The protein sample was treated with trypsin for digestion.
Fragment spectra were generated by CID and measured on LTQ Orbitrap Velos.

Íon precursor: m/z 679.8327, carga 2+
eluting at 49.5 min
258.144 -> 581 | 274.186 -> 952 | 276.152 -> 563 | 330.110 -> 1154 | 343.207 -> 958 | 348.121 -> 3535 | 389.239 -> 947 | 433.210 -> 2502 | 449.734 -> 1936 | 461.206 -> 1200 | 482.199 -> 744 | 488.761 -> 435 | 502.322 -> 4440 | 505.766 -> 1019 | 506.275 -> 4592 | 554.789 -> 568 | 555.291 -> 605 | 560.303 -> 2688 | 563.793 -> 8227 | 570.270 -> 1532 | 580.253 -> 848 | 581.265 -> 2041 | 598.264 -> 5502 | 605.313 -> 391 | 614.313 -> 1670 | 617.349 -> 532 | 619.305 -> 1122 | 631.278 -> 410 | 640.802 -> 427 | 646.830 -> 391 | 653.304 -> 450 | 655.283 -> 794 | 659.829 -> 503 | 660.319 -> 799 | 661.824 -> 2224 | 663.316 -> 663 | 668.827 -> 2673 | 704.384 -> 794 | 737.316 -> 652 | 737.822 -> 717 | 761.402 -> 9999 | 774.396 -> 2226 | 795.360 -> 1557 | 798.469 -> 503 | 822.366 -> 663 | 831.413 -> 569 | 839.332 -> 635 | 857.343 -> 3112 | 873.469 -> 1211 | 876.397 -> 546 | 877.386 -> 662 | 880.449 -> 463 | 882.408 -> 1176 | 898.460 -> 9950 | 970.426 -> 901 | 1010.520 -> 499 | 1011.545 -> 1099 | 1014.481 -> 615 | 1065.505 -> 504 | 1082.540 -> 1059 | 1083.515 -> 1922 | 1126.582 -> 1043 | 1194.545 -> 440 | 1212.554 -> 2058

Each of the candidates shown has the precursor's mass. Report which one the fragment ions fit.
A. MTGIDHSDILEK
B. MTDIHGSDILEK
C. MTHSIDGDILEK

Answer: B

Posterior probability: 99%
Fragment assignments:
m/z 258.144: y2-H2O
m/z 276.152: y2
m/z 330.110: b3-H2O
m/z 348.121: b3
m/z 389.239: y3
m/z 433.210: a4
m/z 449.734: y8^2
m/z 461.206: b4
m/z 502.322: y4
m/z 506.275: y9^2
m/z 554.789: y10-H2O^2
m/z 555.291: y10-H2O^2 isotope
m/z 563.793: y10^2
m/z 570.270: a5
m/z 580.253: b5-H2O
m/z 598.264: b5
m/z 605.313: y11-H2O^2
m/z 614.313: y11^2
m/z 617.349: y5
m/z 655.283: b6
m/z 704.384: y6
m/z 761.402: y7
m/z 839.332: b8-H2O
m/z 857.343: b8
m/z 880.449: y8-H2O
m/z 898.460: y8
m/z 970.426: b9
m/z 1011.545: y9
m/z 1065.505: b10-H2O
m/z 1083.515: b10
m/z 1126.582: y10
m/z 1194.545: b11-H2O
m/z 1212.554: b11